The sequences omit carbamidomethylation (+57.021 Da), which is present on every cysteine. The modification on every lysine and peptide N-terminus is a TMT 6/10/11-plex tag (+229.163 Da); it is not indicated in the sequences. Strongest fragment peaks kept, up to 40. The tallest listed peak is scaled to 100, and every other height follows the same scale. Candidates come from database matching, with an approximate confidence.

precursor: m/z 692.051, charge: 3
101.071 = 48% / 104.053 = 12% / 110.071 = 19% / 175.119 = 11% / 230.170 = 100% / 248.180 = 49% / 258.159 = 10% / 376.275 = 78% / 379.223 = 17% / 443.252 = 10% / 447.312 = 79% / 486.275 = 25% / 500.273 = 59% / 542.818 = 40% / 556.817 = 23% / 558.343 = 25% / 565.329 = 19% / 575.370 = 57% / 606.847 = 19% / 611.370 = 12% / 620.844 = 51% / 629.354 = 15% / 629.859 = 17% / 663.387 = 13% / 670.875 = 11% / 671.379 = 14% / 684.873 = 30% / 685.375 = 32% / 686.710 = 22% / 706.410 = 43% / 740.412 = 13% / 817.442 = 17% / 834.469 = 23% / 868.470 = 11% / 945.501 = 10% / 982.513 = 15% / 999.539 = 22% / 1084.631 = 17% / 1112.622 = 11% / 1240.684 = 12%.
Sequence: ERLEQNLQQMQAK
Estimated confidence: firm
Other candidates: none close
Elemental formula: C82[13C]8H154N24[15N]2O27S; Monoisotopic mass: 2073.1407 Da; Explained intensity: 75%; Bond coverage: 10 of 12; Source protein: Nucleoprotein TPR (Tpr, F6ZDS4); Residues: 1358-1370; Order taken from the database: E1-R2, L3-E4
Peak annotations: {"376.275": "y1 +K", "447.312": "y2 +A", "575.370": "y3 +Q", "706.410": "y4 +M", "834.469": "y5 +Q", "258.159": "b2++ +ER", "379.223": "b4++ +LE", "443.252": "b5++ +Q", "999.539": "b6 +N", "500.273": "b6++", "1112.622": "b7 +L", "556.817": "b7++", "1240.684": "b8 +Q", "620.844": "b8++", "684.873": "b9++ +Q", "558.343": "y3-NH3", "817.442": "y5-NH3", "945.501": "y6-NH3", "611.370": "b3-NH3", "740.412": "b4-NH3", "868.470": "b5-NH3", "982.513": "b6-NH3", "1084.631": "a7", "101.071": "imm(Q)", "104.053": "imm(M)", "230.170": "intact tag", "685.375": "b9++ 13C"}

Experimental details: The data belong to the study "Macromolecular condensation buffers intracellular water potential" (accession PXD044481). The sample was sourced from Mus musculus. Primary mouse lung fibroblasts were adapted for two weeks to different temperatures and medium osmolarities to study proteome and phosphoproteome adaptation to changes in water potential. Ten samples (five conditions in duplicate) were TMT-labelled, pooled and fractionated. Sample conditions: material: primary lung fibroblasts; tmt channels: control, hypoosmotic, hyperosmotic, low temperature, high temperature (duplicates) mixed in one run. Digestion protease: trypsin. Run on Q Exactive, fragmented with HCD.